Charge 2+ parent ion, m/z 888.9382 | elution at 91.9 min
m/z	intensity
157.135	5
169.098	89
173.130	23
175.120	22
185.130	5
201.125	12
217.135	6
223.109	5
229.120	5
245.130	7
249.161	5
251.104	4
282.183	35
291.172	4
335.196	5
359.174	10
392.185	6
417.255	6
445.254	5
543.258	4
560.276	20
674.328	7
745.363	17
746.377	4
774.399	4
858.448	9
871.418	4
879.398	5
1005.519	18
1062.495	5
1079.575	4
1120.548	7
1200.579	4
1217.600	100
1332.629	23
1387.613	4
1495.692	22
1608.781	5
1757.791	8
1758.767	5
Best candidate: PAIYDPDFIAANQADR [0.99]
Molecular formula: C79H117N21O26 | Calculated mass: 1775.8479 Da | Mass error: +7.9 ppm | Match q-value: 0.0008 | From protein: Inositol-3-phosphate synthase (101745369, A0A8R1WFZ9) | Location: 176-191 | Organism: Bombyx mori | Residues the ladder does not order: P1-A2, A11-D15
Fragment matches: y1+ 175.12, y6+ 674.33, y7+ 745.36, y8+ 858.45, y9+ 1005.52, y10+ 1120.55, y11+ 1217.60, y12+ 1332.63, y13+ 1495.69, y14+ 1608.78, b2+ 169.10, b3+ 282.18, b5+ 560.28, y11-NH3+ 1200.58, AI-CO internal 157.14, AI internal 185.13, IYD internal 392.19

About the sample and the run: Material from Bombyx mori was analysed. The enzyme used for digestion was trypsin. Peptides were fragmented with HCD and the spectra were recorded on Orbitrap Exploris 480.